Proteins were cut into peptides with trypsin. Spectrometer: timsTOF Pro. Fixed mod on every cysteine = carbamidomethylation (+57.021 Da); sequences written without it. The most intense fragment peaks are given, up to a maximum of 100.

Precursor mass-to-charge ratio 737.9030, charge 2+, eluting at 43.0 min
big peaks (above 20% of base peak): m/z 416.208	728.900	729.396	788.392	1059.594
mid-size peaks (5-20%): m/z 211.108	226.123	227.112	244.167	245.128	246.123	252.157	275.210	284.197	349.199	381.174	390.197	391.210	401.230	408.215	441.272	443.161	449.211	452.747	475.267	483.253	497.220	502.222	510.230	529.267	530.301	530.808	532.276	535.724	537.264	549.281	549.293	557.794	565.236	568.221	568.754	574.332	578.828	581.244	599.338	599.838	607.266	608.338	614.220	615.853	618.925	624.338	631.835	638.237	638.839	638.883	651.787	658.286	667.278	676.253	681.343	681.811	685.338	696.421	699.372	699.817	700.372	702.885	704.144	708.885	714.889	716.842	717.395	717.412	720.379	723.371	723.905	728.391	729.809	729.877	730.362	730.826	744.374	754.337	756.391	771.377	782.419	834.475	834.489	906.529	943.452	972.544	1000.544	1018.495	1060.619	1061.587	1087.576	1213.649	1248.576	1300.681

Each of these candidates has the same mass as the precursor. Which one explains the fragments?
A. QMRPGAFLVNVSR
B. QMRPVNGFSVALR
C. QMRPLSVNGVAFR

QMRPGAFLVNVSR, option A.

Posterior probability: 0.99
Peak identities: y_2-NH3 = 245.128; b_3 = 416.208; y_4 = 475.267; y_10^2 = 530.301; y_10^2 M+1 = 530.808; b_10-NH3^2 = 549.281; b_10^2 = 557.794; y_5 = 574.332; y_11-H2O^2 = 599.338; y_11-NH3^2 = 599.838; precursor-H2O^2 = 728.900; precursor-NH3^2 = 729.396; b_7 = 788.392; y_7 = 834.489; a_9 = 972.544; b_9 = 1000.544; y_10 = 1059.594; b_11 = 1213.649; b_12 = 1300.681